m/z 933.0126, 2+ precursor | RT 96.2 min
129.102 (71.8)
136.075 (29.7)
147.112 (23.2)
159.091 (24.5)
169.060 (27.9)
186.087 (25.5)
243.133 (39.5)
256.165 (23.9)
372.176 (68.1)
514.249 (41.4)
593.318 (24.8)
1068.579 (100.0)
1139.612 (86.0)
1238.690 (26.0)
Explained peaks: 1068.579 y10+ | 1139.612 y11+ | 129.102 y1-H2O+ | 372.176 internal-LEE | 514.249 b5+ | 243.133 internal-LE | 1238.690 y12+ | 593.318 y5+ | 256.165 b3+ | 147.112 y1+
Match: AALEELVAPAHAVFLDAK (confidence 0.90)
Modifications: none; Chemical formula: C86H137N21O25; Calculated monoisotopic mass: 1864.0094 Da; Explained intensity: 82%; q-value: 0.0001; Order taken from the database: A1-L3, P9-V13, F14-A17

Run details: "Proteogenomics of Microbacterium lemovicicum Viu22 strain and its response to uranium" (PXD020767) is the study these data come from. Species of origin: Microbacterium sp. LEw-1055. The proteins were cleaved with trypsin. Acquired on Q Exactive HF.